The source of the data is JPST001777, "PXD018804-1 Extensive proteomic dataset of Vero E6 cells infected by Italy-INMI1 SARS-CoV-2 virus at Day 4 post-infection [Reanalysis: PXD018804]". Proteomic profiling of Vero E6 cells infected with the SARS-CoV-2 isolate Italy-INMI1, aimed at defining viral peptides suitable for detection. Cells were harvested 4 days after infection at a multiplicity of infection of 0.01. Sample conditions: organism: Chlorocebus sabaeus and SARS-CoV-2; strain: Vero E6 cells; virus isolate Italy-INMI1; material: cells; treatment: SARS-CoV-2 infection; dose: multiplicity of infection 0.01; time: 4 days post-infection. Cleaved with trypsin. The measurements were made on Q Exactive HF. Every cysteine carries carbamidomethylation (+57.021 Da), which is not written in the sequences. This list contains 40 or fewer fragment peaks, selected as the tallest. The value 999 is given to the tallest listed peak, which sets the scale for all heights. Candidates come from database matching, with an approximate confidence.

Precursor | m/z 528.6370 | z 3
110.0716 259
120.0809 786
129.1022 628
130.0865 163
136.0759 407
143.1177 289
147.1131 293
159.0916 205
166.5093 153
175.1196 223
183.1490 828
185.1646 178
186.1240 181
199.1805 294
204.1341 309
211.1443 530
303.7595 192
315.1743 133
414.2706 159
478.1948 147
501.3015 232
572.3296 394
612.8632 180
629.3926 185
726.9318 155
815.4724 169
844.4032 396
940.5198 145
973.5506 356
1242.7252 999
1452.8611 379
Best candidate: MPIVGLGTWKSPLGK, 99%
Monoisotopic mass: 1582.8905 Da | Backbone bonds with an ion: 10 of 14 | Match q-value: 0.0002 | Measured neutral mass: 1582.889 Da | Stretches of unproven order: P2-I3, G5-L6, G7-T8, P12-L13
Ions assigned:
110.0716 259 ?
120.0809 786 ?
129.1022 628 y1-H2O
130.0865 163 y1-NH3
136.0759 407 ?
143.1177 289 ?
147.1131 293 y1
159.0916 205 W immonium
166.5093 153 ?
175.1196 223 ?
183.1490 828 int. PI-CO
185.1646 178 ?
186.1240 181 y2-H2O
199.1805 294 ?
204.1341 309 y2
211.1443 530 int. PI
303.7595 192 ?
315.1743 133 ?
414.2706 159 y4
478.1948 147 ?
501.3015 232 y5
572.3296 394 y11 2+
612.8632 180 y12-H2O 2+
629.3926 185 y6
726.9318 155 y14 2+
815.4724 169 y7
844.4032 396 ?
940.5198 145 ?
973.5506 356 y9
1242.7252 999 y12
1452.8611 379 y14